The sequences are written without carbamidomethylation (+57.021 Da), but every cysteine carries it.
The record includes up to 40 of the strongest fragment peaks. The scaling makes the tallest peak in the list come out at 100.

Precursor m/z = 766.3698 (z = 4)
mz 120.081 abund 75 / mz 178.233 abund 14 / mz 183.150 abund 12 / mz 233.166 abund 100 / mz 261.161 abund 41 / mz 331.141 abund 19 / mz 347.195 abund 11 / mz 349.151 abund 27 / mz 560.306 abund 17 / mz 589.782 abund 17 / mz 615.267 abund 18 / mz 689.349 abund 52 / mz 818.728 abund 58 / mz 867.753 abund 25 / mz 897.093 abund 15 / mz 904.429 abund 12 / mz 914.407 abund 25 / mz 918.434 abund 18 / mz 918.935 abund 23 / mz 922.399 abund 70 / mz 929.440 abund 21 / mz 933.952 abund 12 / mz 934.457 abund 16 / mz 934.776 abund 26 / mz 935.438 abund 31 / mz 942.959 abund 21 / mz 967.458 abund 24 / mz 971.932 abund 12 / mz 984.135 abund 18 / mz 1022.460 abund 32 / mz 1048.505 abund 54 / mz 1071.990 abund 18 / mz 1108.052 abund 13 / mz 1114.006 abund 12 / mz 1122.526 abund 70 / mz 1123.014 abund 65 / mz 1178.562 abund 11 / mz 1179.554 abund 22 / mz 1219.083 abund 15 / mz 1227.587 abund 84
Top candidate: LFNSFPITVTVPQEVSSPNFMENVAEK and a calcium ion in place of two protons (+37.947 Da), position not fixed by the fragments
Posterior probability: 40%
Precursor neutral mass: 3061.450 Da
Peak annotations:
- 120.081: imm. F
- 233.166: a2
- 261.161: b2
- 331.141: int FNS-H2O
- 347.195: y3
- 349.151: int FNS
- 560.306: y5
- 589.782: y10++
- 689.349: y6
- 922.399: y16++
- 967.458: y8
- 971.932: y17++
- 1022.460: y18++
- 1071.990: y19++
- 1114.006: y20-NH3++
- 1122.526: y20++
- 1178.562: y10
- 1219.083: y22-NH3++
- 1227.587: y22++

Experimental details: Enzymatic digestion was performed using trypsin. Recorded with HCD fragmentation (instrument: Orbitrap Fusion Lumos).